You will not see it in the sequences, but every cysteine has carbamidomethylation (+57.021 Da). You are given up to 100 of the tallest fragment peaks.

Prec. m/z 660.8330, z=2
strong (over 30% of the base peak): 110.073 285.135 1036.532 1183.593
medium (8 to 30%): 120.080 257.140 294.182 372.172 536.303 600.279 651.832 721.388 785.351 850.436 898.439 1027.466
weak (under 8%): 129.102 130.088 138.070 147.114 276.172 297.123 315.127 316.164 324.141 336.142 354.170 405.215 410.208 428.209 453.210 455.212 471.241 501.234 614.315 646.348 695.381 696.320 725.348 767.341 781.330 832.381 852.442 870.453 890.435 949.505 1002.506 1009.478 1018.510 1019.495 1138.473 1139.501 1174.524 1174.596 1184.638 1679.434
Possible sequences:
1. HFSVEGQLEFK: secure, 99%
Modified residues: none | Molecular formula: C61H89N15O18 | Precursor error: +0.3 ppm | Cleavages seen: 9 of 10 | Order not shown by the fragments: G6-Q7
Fragment matches: immonium H = 110.073, immonium F = 120.080, y1-H2O+ = 129.102, y1-NH3+ = 130.088, y1+ = 147.114, a2+ = 257.140, y2-H2O+ = 276.172, b2+ = 285.135, y2+ = 294.182, b3+ = 372.172, y3-H2O+ = 405.215, b4+ = 471.241, y4+ = 536.303, b5+ = 600.279, y5-H2O+ = 646.348, parent-H2O++ = 651.832, y6+ = 721.388, b7-H2O+ = 767.341, b7+ = 785.351, y7+ = 850.436, a8+ = 870.453, b8+ = 898.439, y8+ = 949.505, b9-H2O+ = 1009.478, y9-H2O+ = 1018.510, y9-NH3+ = 1019.495, b9+ = 1027.466, y9+ = 1036.532, y10+ = 1183.593

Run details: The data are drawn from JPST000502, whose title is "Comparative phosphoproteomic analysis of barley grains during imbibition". The protease here was trypsin. The spectra were recorded on TripleTOF 5600.